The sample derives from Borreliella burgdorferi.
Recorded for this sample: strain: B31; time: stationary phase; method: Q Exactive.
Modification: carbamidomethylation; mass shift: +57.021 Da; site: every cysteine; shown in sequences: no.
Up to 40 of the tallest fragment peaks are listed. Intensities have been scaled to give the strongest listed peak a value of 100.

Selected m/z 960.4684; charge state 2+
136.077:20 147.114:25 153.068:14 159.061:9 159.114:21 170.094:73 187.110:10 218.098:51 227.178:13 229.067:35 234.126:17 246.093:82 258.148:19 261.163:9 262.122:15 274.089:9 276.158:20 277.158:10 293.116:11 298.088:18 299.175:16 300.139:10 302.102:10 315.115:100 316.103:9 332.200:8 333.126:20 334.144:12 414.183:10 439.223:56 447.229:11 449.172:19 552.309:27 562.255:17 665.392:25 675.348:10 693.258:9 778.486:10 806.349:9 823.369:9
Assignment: NMSVN(deam)FDDAFILIYEK
ID confidence: tentative, 55%
Alternative assignments: NMSVNFDDAFILIYEK picked at isotope +1, tentative, 45%
A deamidated peptide is hard to tell from a heavier isotope of the unmodified one.
Measured neutral mass: 1918.922 Da
Assignments under the best match: immonium Y = 136.077 | y(1) = 147.114 | int(SV-CO) = 159.114 | int(SV) = 187.110 | a(2) = 218.098 | int(IL) = 227.178 | b(2)-NH3 = 229.067 | b(2) = 246.093 | y(2)-H2O = 258.148 | int(FI) = 261.163 | y(2) = 276.158 | int(IY) = 277.158 | int(YE) = 293.116 | int(DDA) = 302.102 | b(3)-H2O = 315.115 | b(3)-NH3 = 316.103 | int(AFI) = 332.200 | b(3) = 333.126 | int(DAF) = 334.144 | b(4)-H2O = 414.183 | y(3) = 439.223 | int(DAFI) = 447.229 | int(FDDA) = 449.172 | y(4) = 552.309 | y(5) = 665.392 | y(6) = 778.486